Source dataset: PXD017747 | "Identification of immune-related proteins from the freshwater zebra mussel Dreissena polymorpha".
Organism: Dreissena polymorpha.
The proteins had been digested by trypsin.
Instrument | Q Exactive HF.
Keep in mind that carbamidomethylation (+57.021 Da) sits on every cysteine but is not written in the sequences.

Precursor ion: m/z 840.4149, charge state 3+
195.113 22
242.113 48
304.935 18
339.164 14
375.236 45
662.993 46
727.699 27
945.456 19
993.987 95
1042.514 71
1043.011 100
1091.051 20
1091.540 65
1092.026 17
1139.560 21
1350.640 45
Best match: SGPPPPPPAENKPTHAHSETDLSR (confidence 90%)
PTMs: none
Molecular formula: C108H167N33O37
Calculated mass: 2518.2201 Da
Error: +1.1 ppm
Share of listed intensity explained: 74%
From protein: WH2 domain-containing protein (DPMN_058840, A0A9D4C2V0)
Assignments:
- internal-PP, 195.113
- b3, 242.113
- b4, 339.164
- y3, 375.236
- y17 2+, 945.456
- y18 2+, 993.987
- y19 2+, 1042.514
- y19 2+ isotope, 1043.011
- y20 2+, 1091.051
- y21 2+, 1139.560
- y12, 1350.640